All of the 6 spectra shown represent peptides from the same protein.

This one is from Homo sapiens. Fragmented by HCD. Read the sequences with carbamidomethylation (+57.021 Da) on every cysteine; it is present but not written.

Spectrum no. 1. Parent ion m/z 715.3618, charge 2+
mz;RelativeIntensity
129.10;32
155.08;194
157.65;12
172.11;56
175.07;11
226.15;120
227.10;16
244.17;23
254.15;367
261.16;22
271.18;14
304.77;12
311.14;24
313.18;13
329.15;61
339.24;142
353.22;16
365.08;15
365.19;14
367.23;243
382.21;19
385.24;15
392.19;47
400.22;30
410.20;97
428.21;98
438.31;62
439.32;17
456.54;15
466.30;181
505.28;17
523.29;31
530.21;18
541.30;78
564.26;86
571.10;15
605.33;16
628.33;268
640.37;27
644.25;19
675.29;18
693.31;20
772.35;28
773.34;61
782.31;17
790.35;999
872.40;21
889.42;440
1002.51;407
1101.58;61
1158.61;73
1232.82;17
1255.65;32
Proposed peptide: SSPGVIVPESSENK, probability 99%
Annotated peaks:
- y1-H2O, 129.10
- int. PG, 155.08
- b2, 175.07
- int. PE, 227.10
- int. PGV, 254.15
- y2, 261.16
- b4-H2O, 311.14
- b4, 329.15
- int. PGVI, 367.23
- a5, 400.22
- b5-H2O, 410.20
- b5, 428.21
- int. PGVIV, 466.30
- b6-H2O, 523.29
- int. PESSE, 530.21
- b6, 541.30
- y5, 564.26
- y12^2, 628.33
- b7, 640.37
- int. PESSEN, 644.25
- y6-H2O, 675.29
- y6, 693.31
- y7-H2O, 772.35
- y7-NH3, 773.34
- y7, 790.35
- y8-NH3, 872.40
- y8, 889.42
- y9, 1002.51
- y10, 1101.58
- y11, 1158.61
- y12, 1255.65

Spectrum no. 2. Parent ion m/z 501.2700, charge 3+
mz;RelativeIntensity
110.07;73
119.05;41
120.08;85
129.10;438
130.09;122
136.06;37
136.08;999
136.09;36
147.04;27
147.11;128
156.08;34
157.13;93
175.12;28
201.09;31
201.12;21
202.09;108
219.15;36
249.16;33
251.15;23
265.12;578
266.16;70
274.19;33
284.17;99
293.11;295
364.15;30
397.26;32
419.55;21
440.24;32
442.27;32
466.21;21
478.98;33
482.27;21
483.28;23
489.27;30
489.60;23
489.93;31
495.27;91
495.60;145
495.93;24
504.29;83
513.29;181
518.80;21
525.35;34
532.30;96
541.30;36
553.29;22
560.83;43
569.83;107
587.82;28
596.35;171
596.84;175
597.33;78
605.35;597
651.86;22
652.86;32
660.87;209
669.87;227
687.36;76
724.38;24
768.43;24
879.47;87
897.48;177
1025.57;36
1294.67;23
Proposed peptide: YEALKENEKLHK, probability 99%
Annotated peaks:
- Imm-H, 110.07
- y1-H2O, 129.10
- y1-NH3, 130.09
- Imm-Y, 136.08
- y1, 147.11
- int. EA, 201.09
- int. LH, 251.15
- a2, 265.12
- y2-H2O, 266.16
- y2, 284.17
- b2, 293.11
- b3, 364.15
- y3, 397.26
- y7-H2O^2, 440.24
- int. EALK, 442.27
- precursor-H2O^3, 495.27
- precursor-H2O^3 M+1, 495.60
- y8-H2O^2, 504.29
- y8^2, 513.29
- y4, 525.35
- y9-H2O^2, 560.83
- y9^2, 569.83
- y10-H2O^2, 596.35
- y10-NH3^2, 596.84
- y10^2, 605.35
- y11-H2O^2, 660.87
- y11^2, 669.87
- y6, 768.43
- y7-H2O, 879.47
- y7, 897.48
- y8, 1025.57

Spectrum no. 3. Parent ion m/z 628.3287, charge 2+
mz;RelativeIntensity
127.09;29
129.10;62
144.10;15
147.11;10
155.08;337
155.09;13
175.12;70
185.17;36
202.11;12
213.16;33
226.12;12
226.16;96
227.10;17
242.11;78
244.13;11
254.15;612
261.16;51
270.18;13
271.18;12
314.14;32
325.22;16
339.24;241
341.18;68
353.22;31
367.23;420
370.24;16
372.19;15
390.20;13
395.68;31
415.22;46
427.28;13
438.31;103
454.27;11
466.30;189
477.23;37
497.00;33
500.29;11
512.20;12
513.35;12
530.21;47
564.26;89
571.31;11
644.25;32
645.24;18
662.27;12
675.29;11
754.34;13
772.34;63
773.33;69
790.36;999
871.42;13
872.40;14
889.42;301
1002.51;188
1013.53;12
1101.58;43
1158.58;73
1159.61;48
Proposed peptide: PGVIVPESSENK, probability 99%
Annotated peaks:
- a2, 127.09
- y1-H2O, 129.10
- y1, 147.11
- b2, 155.08
- int. VI-CO, 185.17
- int. VI, 213.16
- a3, 226.16
- int. PE, 227.10
- y2-NH3, 244.13
- b3, 254.15
- y2, 261.16
- int. GVI, 270.18
- int. PES, 314.14
- a4, 339.24
- b4, 367.23
- y3-H2O, 372.19
- y3, 390.20
- y7^2, 395.68
- a5, 438.31
- b5, 466.30
- y4, 477.23
- int. PESSE, 530.21
- y5, 564.26
- int. PESSEN, 644.25
- y6-H2O, 675.29
- y7-H2O, 772.34
- y7-NH3, 773.33
- y7, 790.36
- y8-H2O, 871.42
- y8-NH3, 872.40
- y8, 889.42
- y9, 1002.51
- y10, 1101.58

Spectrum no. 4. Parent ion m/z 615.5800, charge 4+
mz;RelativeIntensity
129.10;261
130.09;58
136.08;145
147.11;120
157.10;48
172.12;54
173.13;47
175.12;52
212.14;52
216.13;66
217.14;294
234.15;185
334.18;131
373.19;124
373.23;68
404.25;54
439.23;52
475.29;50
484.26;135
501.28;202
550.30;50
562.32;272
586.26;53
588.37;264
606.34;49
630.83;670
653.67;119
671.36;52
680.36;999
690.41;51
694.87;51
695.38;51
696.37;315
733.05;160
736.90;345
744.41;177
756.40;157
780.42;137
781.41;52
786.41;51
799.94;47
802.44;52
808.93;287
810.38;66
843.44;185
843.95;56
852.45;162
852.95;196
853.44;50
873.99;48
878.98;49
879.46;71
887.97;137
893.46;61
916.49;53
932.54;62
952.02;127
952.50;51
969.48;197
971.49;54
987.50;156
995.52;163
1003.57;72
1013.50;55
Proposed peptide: KMIQPSASGSLVGRENELSAGLSK, probability 99%
Annotated peaks:
- y1-H2O, 129.10
- y1-NH3, 130.09
- y1, 147.11
- int. VG, 157.10
- y2-H2O, 216.13
- y2, 234.15
- b6-H2O^2, 334.18
- int. MIQ, 373.19
- b3, 373.23
- y4, 404.25
- y5, 475.29
- b4-NH3, 484.26
- b4, 501.28
- y6, 562.32
- y12^2, 630.83
- y20^3, 653.67
- y13-H2O^2, 671.36
- y13^2, 680.36
- y14^2, 736.90
- b7, 756.40
- y15^2, 780.42
- y16-H2O^2, 799.94
- y16^2, 808.93
- b8, 843.44
- y17^2, 852.45
- y17^2 M+1, 852.95
- y18-NH3^2, 879.46
- y18^2, 887.97
- b10-H2O, 969.48
- y20-NH3^2, 971.49
- b10, 987.50

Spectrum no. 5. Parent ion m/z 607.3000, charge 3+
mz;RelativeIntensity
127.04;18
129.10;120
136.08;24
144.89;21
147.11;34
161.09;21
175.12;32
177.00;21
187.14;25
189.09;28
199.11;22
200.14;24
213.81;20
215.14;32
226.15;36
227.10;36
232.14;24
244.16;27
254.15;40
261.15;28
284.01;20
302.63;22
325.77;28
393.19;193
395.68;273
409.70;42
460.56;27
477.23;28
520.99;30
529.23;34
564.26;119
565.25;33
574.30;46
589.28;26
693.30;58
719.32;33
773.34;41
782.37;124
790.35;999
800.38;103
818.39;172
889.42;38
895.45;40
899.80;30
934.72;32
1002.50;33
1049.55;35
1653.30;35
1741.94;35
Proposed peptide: TSTTSSPGVIVPESSENK, probability 99%
Annotated peaks:
- y1-H2O, 129.10
- y1, 147.11
- a2, 161.09
- b2, 189.09
- int. PE-CO, 199.11
- int. PE, 227.10
- int. PGV, 254.15
- y2, 261.15
- y7^2, 395.68
- y4, 477.23
- y5, 564.26
- b6, 565.25
- y6, 693.30
- b8, 719.32
- y7-NH3, 773.34
- y7, 790.35
- b9-H2O, 800.38
- b9, 818.39
- y8, 889.42
- y9, 1002.50

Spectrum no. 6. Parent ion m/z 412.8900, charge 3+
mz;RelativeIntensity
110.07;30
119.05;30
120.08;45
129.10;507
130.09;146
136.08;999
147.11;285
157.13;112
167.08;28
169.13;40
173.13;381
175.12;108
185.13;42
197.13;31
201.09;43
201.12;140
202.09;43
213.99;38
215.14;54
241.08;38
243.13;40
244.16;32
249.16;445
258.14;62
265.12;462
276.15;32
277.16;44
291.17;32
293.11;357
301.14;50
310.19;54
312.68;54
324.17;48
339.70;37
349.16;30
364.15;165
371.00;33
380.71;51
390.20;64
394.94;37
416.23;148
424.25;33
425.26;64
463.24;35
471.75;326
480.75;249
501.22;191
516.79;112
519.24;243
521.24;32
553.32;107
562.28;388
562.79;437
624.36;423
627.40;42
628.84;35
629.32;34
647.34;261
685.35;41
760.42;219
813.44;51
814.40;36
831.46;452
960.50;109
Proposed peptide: LYEALKENEK, probability 90%
Annotated peaks:
- y1-H2O, 129.10
- y1-NH3, 130.09
- Imm-Y, 136.08
- y1, 147.11
- int. AL-CO, 157.13
- int. AL, 185.13
- int. EA, 201.09
- a2, 249.16
- y2-H2O, 258.14
- int. YE-CO, 265.12
- y2, 276.15
- b2, 277.16
- int. YE, 293.11
- y5^2, 324.17
- int. YEA, 364.15
- y6^2, 380.71
- y3, 390.20
- y7^2, 416.23
- y8-H2O^2, 471.75
- y8^2, 480.75
- y4-H2O, 501.22
- y4, 519.24
- y9^2, 562.28
- y9^2 M+1, 562.79
- y5-H2O, 629.32
- y5, 647.34
- y6, 760.42
- y7-H2O, 813.44
- y7, 831.46
- y8, 960.50

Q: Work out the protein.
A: Geminin (GMNN, O75496).

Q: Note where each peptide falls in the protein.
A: KMIQPSASGSLVGRENELSAGLSK (27-50), TSTTSSPGVIVPESSENK (59-76), SSPGVIVPESSENK (63-76), PGVIVPESSENK (65-76), LYEALKENEK (110-119), YEALKENEKLHK (111-122).

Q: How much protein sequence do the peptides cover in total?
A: 55 of the 209 residues, or 26%.